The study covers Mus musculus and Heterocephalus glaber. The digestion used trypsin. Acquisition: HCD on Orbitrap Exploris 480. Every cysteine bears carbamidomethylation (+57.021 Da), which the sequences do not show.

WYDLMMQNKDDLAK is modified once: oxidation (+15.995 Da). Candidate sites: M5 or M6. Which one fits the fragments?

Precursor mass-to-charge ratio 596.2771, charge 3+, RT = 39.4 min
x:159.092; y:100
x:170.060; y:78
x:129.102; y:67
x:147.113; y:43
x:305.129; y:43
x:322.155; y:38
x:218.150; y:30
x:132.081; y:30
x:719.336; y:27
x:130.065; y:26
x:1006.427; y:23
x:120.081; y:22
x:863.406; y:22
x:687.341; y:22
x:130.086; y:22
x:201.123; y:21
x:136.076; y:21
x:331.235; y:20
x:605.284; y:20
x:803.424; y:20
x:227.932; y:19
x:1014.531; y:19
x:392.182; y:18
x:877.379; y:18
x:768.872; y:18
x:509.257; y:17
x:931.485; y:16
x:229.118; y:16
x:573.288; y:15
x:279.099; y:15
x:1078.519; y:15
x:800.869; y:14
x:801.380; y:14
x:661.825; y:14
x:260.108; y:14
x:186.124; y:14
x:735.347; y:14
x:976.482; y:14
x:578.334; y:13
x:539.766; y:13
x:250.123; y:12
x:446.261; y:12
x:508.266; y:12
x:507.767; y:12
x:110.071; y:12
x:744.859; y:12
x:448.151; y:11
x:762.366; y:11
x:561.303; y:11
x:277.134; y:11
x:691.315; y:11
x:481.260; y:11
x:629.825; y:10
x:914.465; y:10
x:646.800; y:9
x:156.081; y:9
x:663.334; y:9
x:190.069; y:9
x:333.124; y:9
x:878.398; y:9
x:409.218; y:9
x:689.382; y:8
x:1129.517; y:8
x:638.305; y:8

With the modification at M6, the peptide reads WYDLMM[+15.9949]QNKDDLAK. The site that agrees with y9++ at 539.766 and y9 at 1078.519 is M6 and not M5.

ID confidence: almost certain
Peaks accounted for:
ion	m/z
y1	147.113
y2	218.150
y3	331.235
y4	446.261
y6	689.382
y7	803.424
y8	931.485
y9	1078.519
y9++	539.766
y10++	605.284
y11++	661.825
y12++	719.336
y13++	800.869
y1-H2O	129.102
y1-NH3	130.086
y2-NH3	201.123
y8-NH3	914.465
y9-CH4SO++	507.767
y10-CH4SO++	573.288
y11-CH4SO++	629.825
y12-CH4SO++	687.341
y13-CH4SO++	768.872
a2	322.155
internal YDL	392.182
imm(Y)	136.076
imm(W)	159.092
y9-CH4SO++ 13C	508.266